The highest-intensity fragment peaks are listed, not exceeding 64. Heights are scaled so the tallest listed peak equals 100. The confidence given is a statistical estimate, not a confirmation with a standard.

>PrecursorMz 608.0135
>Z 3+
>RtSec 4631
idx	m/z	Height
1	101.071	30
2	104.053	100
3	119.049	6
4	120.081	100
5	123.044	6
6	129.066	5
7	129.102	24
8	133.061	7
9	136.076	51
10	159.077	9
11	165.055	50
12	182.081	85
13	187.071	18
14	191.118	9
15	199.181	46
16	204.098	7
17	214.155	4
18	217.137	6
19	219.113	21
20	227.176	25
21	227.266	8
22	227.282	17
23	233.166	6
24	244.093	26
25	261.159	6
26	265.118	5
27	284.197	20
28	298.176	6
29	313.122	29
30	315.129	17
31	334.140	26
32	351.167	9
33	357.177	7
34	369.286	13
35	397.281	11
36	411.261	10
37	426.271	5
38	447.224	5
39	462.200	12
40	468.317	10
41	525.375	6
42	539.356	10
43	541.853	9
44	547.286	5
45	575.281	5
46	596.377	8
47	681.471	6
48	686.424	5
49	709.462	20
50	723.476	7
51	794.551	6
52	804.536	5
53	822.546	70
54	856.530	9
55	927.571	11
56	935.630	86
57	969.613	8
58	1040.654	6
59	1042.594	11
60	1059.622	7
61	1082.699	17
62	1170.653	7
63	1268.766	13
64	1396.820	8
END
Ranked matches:
* ILGLKPTVIFADQIMY	0.99
Modified residues: none
Calculated monoisotopic mass: 1821.0110 Da
Share of listed intensity explained: 77%
Specificity: one end was not made by the enzyme
Residues the ladder does not order: P6-T7, A11-D12
Fragment annotation: 104.053 is M immonium | 120.081 is F immonium | 935.630 is b9 | 182.081 is y1 | 822.546 is b8 | 136.076 is Y immonium | 199.181 is a2 | 101.071 is Q immonium | 313.122 is y2 | 244.093 is DQ internal | 334.140 is FAD internal | 227.176 is b2 | 219.113 is FA internal | 284.197 is b3 | 187.071 is AD internal | 1082.699 is b10 | 315.129 is ADQ internal | 369.286 is a4 | 1268.766 is b12 | 462.200 is FADQ internal | 397.281 is b4 | 468.317 is b9(2+) | 411.261 is PTVI internal | 541.853 is b10(2+) | 159.077 is AD-28 internal | 191.118 is FA-28 internal | 1396.820 is b13 | 357.177 is DQI internal | 723.476 is b7 | 525.375 is b5 | 261.159 is IF internal | 794.551 is a8 | 298.176 is PTV internal | 233.166 is IF-28 internal | 804.536 is b8-18 | 447.224 is IFAD internal | 426.271 is KPTV internal

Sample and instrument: Proteolytic enzyme: trypsin. Tandem mass spectra were obtained by HCD.